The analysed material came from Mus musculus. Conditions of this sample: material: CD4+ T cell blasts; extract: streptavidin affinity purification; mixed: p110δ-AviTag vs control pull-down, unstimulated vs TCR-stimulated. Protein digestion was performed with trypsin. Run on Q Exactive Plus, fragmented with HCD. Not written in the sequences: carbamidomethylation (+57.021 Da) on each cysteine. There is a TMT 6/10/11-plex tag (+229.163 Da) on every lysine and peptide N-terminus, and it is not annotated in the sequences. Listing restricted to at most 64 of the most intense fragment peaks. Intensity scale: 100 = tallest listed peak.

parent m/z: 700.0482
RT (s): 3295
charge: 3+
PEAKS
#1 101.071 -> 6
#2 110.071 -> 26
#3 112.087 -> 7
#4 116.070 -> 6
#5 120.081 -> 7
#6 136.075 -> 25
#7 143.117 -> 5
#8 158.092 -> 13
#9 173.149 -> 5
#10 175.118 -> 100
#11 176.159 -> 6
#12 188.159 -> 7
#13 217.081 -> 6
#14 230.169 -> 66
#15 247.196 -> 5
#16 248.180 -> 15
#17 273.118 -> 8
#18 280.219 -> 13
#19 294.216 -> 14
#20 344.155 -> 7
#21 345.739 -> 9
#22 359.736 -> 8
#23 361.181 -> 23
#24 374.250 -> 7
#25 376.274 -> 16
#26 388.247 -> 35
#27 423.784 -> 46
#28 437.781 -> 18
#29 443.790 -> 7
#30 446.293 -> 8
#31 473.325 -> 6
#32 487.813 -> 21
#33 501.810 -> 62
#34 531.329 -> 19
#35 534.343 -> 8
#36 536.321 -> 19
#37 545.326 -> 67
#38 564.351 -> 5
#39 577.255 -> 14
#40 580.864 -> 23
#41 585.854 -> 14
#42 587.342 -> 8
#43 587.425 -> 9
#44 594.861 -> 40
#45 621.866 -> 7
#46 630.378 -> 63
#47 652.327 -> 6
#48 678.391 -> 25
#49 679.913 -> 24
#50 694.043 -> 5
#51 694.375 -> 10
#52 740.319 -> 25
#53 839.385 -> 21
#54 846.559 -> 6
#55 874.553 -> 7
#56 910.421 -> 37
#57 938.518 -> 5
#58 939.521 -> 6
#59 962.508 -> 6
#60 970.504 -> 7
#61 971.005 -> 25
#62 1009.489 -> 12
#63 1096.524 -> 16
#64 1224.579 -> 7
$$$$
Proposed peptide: KMGVQSVAVYSEADR
P(correct): 99%
Modifications: only the fixed ones
Error: -3.2 ppm
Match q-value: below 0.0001
Source protein: Methylcrotonoyl-CoA carboxylase subunit alpha, mitochondrial (Mccc1, Q99MR8)
Protein positions: 66-80
Protein's organism: Mus musculus
Neutral mass: 2097.123 Da
Matched peaks: 101.071 = Q immonium; 112.087 = R-NH3 immonium; 136.075 = Y immonium; 158.092 = y1-NH3; 175.118 = y1; 217.081 = int SE; 230.169 = tag ion; 273.118 = y2-NH3; 294.216 = b1²⁺; 344.155 = y3-NH3; 359.736 = b2²⁺; 361.181 = y3; 388.247 = b3²⁺; 437.781 = b4²⁺; 501.810 = b5²⁺; 536.321 = b6-H2O²⁺; 545.326 = b6²⁺; 577.255 = y5; 585.854 = b7-H2O²⁺; 587.425 = b1; 594.861 = b7²⁺; 621.866 = b8-NH3²⁺; 630.378 = b8²⁺; 679.913 = b9²⁺; 694.043 = p-H2O³⁺; 694.375 = p-NH3³⁺; 740.319 = y6; 839.385 = y7; 846.559 = a4; 874.553 = b4; 910.421 = y8; 962.508 = b14²⁺; 1009.489 = y9; 1096.524 = y10; 1224.579 = y11